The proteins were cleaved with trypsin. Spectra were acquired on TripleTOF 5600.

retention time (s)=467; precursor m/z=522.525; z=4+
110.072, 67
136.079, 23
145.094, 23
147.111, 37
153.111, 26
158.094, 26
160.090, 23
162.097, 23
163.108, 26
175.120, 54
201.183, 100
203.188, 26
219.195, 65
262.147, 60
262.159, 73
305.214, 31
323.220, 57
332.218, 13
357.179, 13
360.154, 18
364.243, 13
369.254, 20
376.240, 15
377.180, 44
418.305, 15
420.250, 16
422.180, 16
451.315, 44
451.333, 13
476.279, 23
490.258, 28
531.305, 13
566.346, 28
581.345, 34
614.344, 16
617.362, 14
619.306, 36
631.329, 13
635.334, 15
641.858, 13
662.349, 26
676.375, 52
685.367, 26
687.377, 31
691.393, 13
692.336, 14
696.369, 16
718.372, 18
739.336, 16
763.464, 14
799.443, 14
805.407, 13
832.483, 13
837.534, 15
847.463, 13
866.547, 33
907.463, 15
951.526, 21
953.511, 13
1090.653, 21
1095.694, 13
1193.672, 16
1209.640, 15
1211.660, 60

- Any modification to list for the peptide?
  Yes, the peptide has an iTRAQ 8-plex tag on the N-terminus, an iTRAQ 8-plex tag on K1, deamidation on N5 and deamidation on N11.

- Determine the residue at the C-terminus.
  Arginine, written R.

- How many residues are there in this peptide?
  The peptide is 13 residues long.

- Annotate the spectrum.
  y(1)+ = 175.120, y(2)+ = 262.147, y(3)+ = 377.180, y(4)+ = 490.258, y(5)+ = 619.306, y(6)+ = 718.372, y(7)+ = 805.407, b(1)++ = 369.254, b(2)+ = 866.547, b(5)+ = 1211.660, b(6)++ = 641.858, b(7)++ = 685.367, b(9)++ = 799.443, y(1)-NH3+ = 158.094, y(3)-NH3+ = 360.154, b(5)-H2O+ = 1193.672, b(7)-H2O++ = 676.375, b(10)-NH3++ = 847.463, p+++ = 696.369, whole tag = 305.214

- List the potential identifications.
    [iTRAQ8plex]-K[iTRAQ8plex]EETN[Deamidated]ASVELN[Deamidated]SR [high, 95%]

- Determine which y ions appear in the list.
  y1, y2, y3, y4, y5, y6 and y7.

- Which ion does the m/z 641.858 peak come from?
  The peak at m/z 641.858 is the ion b(6)++, which here means the first 6 residues (KEETNA), charge 2+.